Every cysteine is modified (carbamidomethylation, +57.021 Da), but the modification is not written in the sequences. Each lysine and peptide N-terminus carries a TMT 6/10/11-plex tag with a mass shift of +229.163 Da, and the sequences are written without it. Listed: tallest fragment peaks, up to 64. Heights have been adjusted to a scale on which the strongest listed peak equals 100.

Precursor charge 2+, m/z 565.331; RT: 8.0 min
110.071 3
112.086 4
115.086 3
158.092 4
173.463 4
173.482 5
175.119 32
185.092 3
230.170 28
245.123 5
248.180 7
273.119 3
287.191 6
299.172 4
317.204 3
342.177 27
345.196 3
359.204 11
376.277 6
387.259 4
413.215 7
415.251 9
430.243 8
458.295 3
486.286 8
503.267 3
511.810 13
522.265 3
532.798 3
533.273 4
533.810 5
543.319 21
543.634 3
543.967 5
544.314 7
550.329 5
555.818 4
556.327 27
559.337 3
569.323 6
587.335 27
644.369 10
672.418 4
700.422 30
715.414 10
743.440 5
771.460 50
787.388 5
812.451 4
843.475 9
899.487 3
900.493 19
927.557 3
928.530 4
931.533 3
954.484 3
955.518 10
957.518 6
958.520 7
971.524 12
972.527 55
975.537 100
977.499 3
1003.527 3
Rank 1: GQATIAPSR (prob. 99%)
Mods: only the fixed ones | Formula: C45[13C]4H85N14[15N]O15 | Intensity explained: 51% | Backbone bonds with an ion: 7 of 8 | From protein: Fatty acid photodecarboxylase, chloroplastic (FAP, A8JHB7) | Organism: Chlamydomonas reinhardtii | Residues whose order the peaks leave open: P7-S8
Matched peaks: 771.460 [b6] | 175.119 [y1] | 700.422 [b5] | 230.170 [whole tag] | 587.335 [b4] | 556.327 [prec-H2O++] | 342.177 [y3-NH3] | 543.319 [y5] | 359.204 [y3] | 644.369 [y6] | 715.414 [y7] | 415.251 [b2] | 843.475 [y8] | 430.243 [y4] | 486.286 [b3] | 413.215 [y4-NH3] | 287.191 [b1] | 569.323 [b4-H2O] | 245.123 [y2-NH3] | 158.092 [y1-NH3] | 112.086 [R-NH3 immonium] | 387.259 [a2] | 185.092 [internal-PS] | 458.295 [a3] | 559.337 [a4]

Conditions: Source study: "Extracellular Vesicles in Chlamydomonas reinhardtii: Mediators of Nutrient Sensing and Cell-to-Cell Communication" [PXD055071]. The biological source of the sample is Chlamydomonas reinhardtii. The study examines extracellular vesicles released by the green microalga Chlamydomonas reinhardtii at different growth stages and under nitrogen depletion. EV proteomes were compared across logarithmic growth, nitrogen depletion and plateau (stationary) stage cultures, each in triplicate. Sample details: material: extracellular vesicles from culture medium. The sample was digested using trypsin. Run on Orbitrap Fusion, fragmented with HCD.